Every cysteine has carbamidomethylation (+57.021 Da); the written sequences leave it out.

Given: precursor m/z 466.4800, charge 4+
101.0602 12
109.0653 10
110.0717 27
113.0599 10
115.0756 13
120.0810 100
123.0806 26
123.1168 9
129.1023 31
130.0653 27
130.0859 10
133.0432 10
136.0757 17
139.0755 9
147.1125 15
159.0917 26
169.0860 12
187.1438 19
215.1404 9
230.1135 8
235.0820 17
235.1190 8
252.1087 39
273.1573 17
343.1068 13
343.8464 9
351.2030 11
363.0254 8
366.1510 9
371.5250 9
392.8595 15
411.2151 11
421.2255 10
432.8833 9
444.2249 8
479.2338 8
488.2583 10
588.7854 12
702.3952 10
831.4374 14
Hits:
#1 EACETVGATLETLHFGK: probable
Modified residues: only the fixed ones | Chemical formula: C80H127N21O28S | Precursor mass error: +1.5 ppm | Share of listed intensity explained: 40% | Cleavages seen: 5 of 16 | Source protein: Mitogen-activated protein kinase kinase kinase 5 (MAP3K5, Q99683) | Residues: 118-134
Assignments: y1 (147.1125) | y3 (351.2030) | y4 (488.2583) | y6 (702.3952) | y7 (831.4374) | y1-H2O (129.1023) | y1-NH3 (130.0859) | b3-H2O (343.1068) | internal GAT (230.1135) | immonium H (110.0717) | immonium F (120.0810) | immonium C(cam) (133.0432)

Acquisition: The sample material stems from Homo sapiens. Sample details: tag: FLAG. The enzyme used for digestion was trypsin. Fragmentation mode: HCD.